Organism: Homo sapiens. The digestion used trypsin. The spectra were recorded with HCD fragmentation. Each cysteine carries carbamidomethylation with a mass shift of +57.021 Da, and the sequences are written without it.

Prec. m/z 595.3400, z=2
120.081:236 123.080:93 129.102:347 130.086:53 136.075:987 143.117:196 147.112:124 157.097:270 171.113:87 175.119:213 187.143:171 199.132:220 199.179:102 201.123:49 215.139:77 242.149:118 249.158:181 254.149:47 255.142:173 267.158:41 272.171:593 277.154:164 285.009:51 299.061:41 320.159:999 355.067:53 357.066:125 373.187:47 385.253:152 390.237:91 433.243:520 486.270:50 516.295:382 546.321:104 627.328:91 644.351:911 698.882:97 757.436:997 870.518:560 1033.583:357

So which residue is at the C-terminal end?
Arginine (R).

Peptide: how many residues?
Peptide length = 9 residues.

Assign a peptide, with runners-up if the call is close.
[Carbamyl]-LYLIQMIPR [0.99]

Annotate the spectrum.
- 129.102: a1
- 136.075: immonium Y
- 157.097: b1
- 175.119: y1
- 242.149: int. IQ
- 249.158: int. YL-28
- 255.142: y2-17
- 272.171: y2
- 277.154: int. YL
- 320.159: b2
- 373.187: int. IQM
- 385.253: y3
- 390.237: int. YLI
- 433.243: b3
- 486.270: int. LIQM
- 516.295: y4
- 546.321: b4
- 627.328: y5-17
- 644.351: y5
- 757.436: y6
- 870.518: y7
- 1033.583: y8

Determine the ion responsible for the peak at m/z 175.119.
What appears at m/z 175.119 is y1, namely the last residue (R), charge 1+.

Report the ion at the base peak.
The annotation at m/z 320.159 is b2, which stands for the first 2 residues (LY), charge 1+.

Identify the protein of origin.
Dimethyladenosine transferase 2, mitochondrial (TFB2M, Q9H5Q4), residues 296 to 304.